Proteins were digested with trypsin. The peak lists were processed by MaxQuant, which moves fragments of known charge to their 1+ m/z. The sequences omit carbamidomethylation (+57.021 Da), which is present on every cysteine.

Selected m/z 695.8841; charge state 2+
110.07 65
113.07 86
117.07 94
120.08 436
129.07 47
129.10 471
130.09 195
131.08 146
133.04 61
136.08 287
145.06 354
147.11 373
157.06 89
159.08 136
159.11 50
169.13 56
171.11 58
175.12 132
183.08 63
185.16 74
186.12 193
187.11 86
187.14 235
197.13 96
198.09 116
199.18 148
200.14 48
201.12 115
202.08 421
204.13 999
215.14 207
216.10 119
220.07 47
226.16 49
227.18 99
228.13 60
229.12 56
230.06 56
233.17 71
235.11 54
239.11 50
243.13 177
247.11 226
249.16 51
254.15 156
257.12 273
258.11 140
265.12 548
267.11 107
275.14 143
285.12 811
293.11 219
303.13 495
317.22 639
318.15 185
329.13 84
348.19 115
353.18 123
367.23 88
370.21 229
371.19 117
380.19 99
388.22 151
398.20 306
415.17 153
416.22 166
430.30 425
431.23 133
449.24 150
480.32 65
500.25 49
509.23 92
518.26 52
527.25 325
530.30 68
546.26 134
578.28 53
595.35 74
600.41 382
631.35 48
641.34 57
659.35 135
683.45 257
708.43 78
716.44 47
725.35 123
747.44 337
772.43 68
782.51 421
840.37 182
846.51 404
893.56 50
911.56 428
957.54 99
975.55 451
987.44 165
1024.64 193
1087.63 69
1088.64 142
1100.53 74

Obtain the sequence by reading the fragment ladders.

Precursor m/z 695.8841, charge 2+, neutral mass 1389.754 Da.

y fragments, read from the C-terminus, starting with one water and one proton (19.018):
y1 147.11: +128.09 = K
y2 204.13: +57.02 = G
y3 317.22: +113.09 = L/I
y4 430.30: +113.08 = L/I
y6 600.41: +170.11 = a gap that may be A + V, or G + L/I (this step gives no order)
y7 747.44: +147.03 = M(+15.99)
y8 846.51: +99.07 = V
y9 975.55: +129.04 = E
y10 1088.64: +113.09 = L/I
Gap between the last y ion and the whole peptide (MH+): 302.12 = an unassigned stretch

b ladder (N-terminus first), start = proton (1.007):
b2 145.06: +144.05 = a gap that may be G + S (this step gives no order)
b3 202.08: +57.02 = G
b4 303.13: +101.05 = T
b5 416.22: +113.09 = L/I

Result: [144.05 Da]GTLEVM[+15.9949][170.11 Da]LLGK, incomplete where a mass is shown. Read L as L or I.

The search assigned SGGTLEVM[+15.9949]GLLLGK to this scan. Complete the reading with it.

SG accounts for the 144.05 gap (calc. 144.053).
GL accounts for the 170.11 gap (calc. 170.106).
The peptide's calculated mass is 1389.754 Da.

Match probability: 99%
Matched peaks: 117.07 (a2), 129.10 (y1-18), 130.09 (y1-17), 131.08 (int. GT-28), 145.06 (b2), 147.11 (y1), 159.08 (int. GT), 171.11 (int. GL), 186.12 (y2-18), 187.11 (y2-17), 187.14 (int. TL-28), 197.13 (int. TL-18), 198.09 (int. GGT-18), 199.18 (int. LL-28), 201.12 (int. EV-28), 202.08 (b3), 204.13 (y2), 215.14 (int. TL), 216.10 (int. GGT), 227.18 (int. LL), 229.12 (int. EV), 243.13 (int. LE), 275.14 (a4), 285.12 (b4-18), 303.13 (b4), 317.22 (y3), 318.15 (int. M[+15.9949]GL), 398.20 (b5-18), 416.22 (b5), 430.30 (y4), 431.23 (int. M[+15.9949]GLL), 527.25 (b6-18), 595.35 (y11^2), 600.41 (y6), 683.45 (y7-64), 747.44 (y7), 782.51 (y8-64), 846.51 (y8), 911.56 (y9-64), 957.54 (y9-18), 975.55 (y9), 1024.64 (y10-64), 1088.64 (y10)